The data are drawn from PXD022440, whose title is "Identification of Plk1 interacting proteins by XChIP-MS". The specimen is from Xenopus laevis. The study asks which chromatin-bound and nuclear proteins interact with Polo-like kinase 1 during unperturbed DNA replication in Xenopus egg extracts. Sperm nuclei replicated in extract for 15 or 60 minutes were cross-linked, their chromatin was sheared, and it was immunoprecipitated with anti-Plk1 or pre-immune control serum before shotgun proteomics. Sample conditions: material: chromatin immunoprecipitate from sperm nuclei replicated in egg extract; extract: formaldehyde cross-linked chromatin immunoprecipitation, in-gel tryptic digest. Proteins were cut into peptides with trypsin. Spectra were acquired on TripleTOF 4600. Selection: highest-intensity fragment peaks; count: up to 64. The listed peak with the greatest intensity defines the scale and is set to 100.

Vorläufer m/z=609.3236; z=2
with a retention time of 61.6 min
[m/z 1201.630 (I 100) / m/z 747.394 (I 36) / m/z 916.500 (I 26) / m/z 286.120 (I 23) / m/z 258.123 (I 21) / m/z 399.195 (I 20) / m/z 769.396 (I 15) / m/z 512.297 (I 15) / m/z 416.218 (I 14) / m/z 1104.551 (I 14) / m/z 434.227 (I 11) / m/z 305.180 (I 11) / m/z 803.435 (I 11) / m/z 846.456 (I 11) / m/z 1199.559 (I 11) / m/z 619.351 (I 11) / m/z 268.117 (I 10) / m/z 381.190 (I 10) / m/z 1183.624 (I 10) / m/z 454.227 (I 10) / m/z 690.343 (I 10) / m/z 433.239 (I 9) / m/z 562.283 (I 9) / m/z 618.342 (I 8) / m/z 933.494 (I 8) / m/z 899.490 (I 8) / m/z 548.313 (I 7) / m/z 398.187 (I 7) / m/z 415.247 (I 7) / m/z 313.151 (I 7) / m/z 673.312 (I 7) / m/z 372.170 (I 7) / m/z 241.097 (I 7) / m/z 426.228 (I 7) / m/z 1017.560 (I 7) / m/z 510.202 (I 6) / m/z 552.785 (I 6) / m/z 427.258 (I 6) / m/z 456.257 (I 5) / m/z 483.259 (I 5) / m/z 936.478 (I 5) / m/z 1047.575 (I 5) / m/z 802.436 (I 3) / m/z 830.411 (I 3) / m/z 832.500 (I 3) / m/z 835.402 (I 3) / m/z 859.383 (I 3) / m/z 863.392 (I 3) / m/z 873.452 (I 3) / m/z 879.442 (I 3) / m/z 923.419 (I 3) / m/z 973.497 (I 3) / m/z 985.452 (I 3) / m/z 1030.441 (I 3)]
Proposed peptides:
1. LGNSVEALESAK [secure]
Modifications: none; Calculated mass: 1216.6299 Da; Error: +2.2 ppm; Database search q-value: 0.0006; Observed mass: 1216.633 Da
Explained peaks:
- 305.180: y3
- 434.227: y4
- 618.342: y6
- 747.394: y7
- 846.456: y8
- 933.494: y9
- 1104.551: y11
- 552.785: y11^2+
- 416.218: y4-H2O
- 454.227: b5-NH3